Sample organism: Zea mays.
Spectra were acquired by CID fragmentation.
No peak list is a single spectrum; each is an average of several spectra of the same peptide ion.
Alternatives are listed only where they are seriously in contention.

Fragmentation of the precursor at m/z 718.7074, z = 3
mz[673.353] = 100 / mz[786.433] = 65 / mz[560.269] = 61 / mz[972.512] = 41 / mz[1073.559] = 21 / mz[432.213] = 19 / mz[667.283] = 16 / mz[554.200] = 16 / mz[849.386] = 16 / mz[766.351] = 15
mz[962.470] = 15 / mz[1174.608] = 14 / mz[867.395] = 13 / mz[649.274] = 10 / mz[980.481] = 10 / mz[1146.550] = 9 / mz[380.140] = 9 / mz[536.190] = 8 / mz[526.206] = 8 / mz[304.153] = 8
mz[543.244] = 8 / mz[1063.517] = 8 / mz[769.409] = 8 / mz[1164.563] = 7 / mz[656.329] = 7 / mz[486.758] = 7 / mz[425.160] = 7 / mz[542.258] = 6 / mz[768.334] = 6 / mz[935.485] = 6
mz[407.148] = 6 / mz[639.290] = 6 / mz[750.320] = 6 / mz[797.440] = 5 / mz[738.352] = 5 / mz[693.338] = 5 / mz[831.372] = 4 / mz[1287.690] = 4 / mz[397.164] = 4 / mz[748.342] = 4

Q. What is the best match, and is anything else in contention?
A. SSSYEIVTLTTWLLQQER (near certain)

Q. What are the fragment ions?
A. y2 304.153, internal SYE 380.140, a4 397.164, b4-H2O 407.148, b4 425.160, y3 432.213, y7(2+) 486.758, a5 526.206, b5-H2O 536.190, y4-H2O 542.258, y4-NH3 543.244, b5 554.200, y4 560.269, a6 639.290, b6-H2O 649.274, y5-NH3 656.329, b6 667.283, y5 673.353, a7 738.352, b7-H2O 748.342, b7 766.351, y6-NH3 769.409, y6 786.433, b8-H2O 849.386, b8 867.395, b9-H2O 962.470, y7 972.512, b9 980.481, b10-H2O 1063.517, y8 1073.559, b11-H2O 1164.563, y9 1174.608, y10 1287.690

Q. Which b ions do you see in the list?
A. b4, b5, b6, b7, b8 and b9.

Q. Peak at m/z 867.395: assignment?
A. The ion observed at m/z 867.395 is b8. It represents the first 8 residues (SSSYEIVT), charge 1+.